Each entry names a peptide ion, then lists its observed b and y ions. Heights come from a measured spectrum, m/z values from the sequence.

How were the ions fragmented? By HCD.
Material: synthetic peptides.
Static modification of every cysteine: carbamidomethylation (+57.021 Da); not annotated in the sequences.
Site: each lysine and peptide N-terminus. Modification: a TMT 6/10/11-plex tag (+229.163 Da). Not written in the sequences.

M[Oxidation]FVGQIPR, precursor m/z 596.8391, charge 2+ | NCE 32
175.119  72 [y1]
272.172  72 [y2]
377.206  28 [b1]
385.256  11 [y3]
524.274  17 [b2]
570.336  44 [y5]
623.342  22 [b3]
669.404  44 [y6]
680.364  17 [b4]
808.422  78 [b5]
816.473  100 [y7]
921.507  61 [b6]

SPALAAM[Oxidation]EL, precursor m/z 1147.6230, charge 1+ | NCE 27
317.202  38 [b1]
408.180  4 [y3]
414.255  2 [b2]
479.217  4 [y4]
485.292  35 [b3]
550.254  3 [y5]
598.376  81 [b4]
663.338  4 [y6]
669.413  100 [b5]
740.450  81 [b6]
831.428  72 [y8]
887.486  31 [b7]
1016.528  45 [b8]

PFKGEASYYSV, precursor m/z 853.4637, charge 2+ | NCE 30
118.086  1 [y1]
205.118  8 [y2]
368.182  4 [y3]
474.291  3 [b2]
509.310  25 [b5^2]
544.829  18 [b6^2]
588.345  60 [b7^2]
669.877  100 [b8^2]
751.408  91 [b9^2]
794.924  54 [b10^2]
831.549  3 [b3]
1017.613  4 [b5]
1088.651  4 [b6]
1175.682  7 [b7]
1232.636  2 [y9]
1338.746  5 [b8]
1501.809  1 [b9]